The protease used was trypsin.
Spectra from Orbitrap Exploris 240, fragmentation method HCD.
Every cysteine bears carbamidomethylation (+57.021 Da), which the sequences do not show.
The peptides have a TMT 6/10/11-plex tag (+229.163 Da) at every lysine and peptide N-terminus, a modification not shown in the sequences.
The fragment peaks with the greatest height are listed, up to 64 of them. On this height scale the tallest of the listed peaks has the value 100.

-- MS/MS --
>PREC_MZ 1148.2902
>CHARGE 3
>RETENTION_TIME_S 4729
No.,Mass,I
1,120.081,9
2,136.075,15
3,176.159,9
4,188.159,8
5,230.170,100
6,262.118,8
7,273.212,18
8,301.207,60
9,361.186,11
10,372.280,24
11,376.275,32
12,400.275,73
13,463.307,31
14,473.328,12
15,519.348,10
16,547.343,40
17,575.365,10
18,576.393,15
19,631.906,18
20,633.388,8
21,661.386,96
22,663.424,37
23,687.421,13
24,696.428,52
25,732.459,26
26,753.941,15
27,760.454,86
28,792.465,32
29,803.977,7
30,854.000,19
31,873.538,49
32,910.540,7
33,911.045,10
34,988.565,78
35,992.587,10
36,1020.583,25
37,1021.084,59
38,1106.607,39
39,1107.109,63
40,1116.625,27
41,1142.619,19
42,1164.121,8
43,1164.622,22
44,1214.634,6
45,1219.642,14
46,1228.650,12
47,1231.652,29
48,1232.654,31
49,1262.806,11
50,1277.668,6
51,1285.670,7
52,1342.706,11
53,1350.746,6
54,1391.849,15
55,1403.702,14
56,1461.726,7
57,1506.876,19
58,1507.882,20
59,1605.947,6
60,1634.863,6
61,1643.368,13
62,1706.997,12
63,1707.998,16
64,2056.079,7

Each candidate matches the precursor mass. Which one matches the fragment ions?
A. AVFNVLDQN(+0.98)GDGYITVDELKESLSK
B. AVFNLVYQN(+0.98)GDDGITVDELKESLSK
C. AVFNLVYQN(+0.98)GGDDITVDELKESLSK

Answer A: AVFNVLDQN(+0.98)GDGYITVDELKESLSK. Counting the matched b and y ions gives 30 for A, 22 for B and 22 for C.

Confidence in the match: 0.99
Fragment matches: 376.275 -> y1, 463.307 -> y2, 576.393 -> y3, 663.424 -> y4, 792.465 -> y5, 575.365 -> y6^2+, 1262.806 -> y7, 631.906 -> y7^2+, 1391.849 -> y8, 696.428 -> y8^2+, 1506.876 -> y9, 753.941 -> y9^2+, 1605.947 -> y10, 1706.997 -> y11, 854.000 -> y11^2+, 910.540 -> y12^2+, 1020.583 -> y14^2+, 1106.607 -> y16^2+, 1164.121 -> y17^2+, 1285.670 -> y19^2+, 301.207 -> b1, 400.275 -> b2, 547.343 -> b3, 661.386 -> b4, 760.454 -> b5, 873.538 -> b6, 988.565 -> b7, 1116.625 -> b8, 1231.652 -> b9, 1403.702 -> b11, 687.421 -> y8-H2O^2+, 1219.642 -> y18-NH3^2+, 1214.634 -> b9-NH3, 273.212 -> a1, 372.280 -> a2, 519.348 -> a3, 633.388 -> a4, 732.459 -> a5, 1142.619 -> parent-NH3^3+, 262.118 -> FN internal, 361.186 -> VFN internal, 120.081 -> F immonium, 136.075 -> Y immonium, 230.170 -> whole tag, 911.045 -> y12^2+ isotope, 1021.084 -> y14^2+ isotope, 1107.109 -> y16^2+ isotope, 1232.654 -> b9 isotope, 1507.882 -> y9 isotope, 1707.998 -> y11 isotope